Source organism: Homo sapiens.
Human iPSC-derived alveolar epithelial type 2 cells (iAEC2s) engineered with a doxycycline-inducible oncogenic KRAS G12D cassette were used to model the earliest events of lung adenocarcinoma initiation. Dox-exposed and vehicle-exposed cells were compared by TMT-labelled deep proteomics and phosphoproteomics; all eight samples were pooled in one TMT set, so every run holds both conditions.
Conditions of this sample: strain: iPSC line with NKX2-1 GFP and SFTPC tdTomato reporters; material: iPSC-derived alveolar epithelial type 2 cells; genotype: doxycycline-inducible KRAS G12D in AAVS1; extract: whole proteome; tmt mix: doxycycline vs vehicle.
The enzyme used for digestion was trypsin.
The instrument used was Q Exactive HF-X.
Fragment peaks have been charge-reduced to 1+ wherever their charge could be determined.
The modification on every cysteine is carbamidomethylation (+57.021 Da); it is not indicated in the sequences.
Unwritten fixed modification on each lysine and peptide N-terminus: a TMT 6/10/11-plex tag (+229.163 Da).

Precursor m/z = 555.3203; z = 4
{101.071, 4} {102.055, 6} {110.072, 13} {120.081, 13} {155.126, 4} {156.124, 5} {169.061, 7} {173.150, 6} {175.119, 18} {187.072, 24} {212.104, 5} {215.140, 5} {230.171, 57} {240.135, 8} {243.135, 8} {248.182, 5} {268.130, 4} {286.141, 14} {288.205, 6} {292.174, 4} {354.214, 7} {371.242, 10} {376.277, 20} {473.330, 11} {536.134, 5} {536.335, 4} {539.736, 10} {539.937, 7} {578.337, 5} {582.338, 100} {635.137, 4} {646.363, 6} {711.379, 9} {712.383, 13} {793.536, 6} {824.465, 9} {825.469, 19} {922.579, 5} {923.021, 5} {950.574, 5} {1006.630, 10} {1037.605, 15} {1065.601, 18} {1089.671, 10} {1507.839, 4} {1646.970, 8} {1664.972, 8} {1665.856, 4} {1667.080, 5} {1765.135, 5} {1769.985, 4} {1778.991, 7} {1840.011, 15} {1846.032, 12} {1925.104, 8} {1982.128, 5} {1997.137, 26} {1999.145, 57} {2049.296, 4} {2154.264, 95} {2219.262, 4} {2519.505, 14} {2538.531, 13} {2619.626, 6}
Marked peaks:
* 102.06 = immonium E
* 120.08 = immonium F
* 230.17 = tag ion
* 376.28 = y1
* 578.34 = y3
* 793.54 = a3
* 922.58 = a4
* 950.57 = b4
* 1006.63 = y5
* 1037.61 = a5
* 1065.60 = b5
* 1089.67 = y6-CH4SO
* 1778.99 = b10-CH4SO
Top hit: SKFEDM(ox)AKSDK
Confidence in the match: 90%
Modifications: oxidation on M6
Molecular formula: C86[13C]16H168N18[15N]4O29S
Calculated mass: 2217.2486 Da
Mass error: +1.6 ppm
Matched intensity: 21%
Bonds covered: 5 of 10
Protein match: High mobility group protein B2 (HMGB2, P26583)
Location: 58-68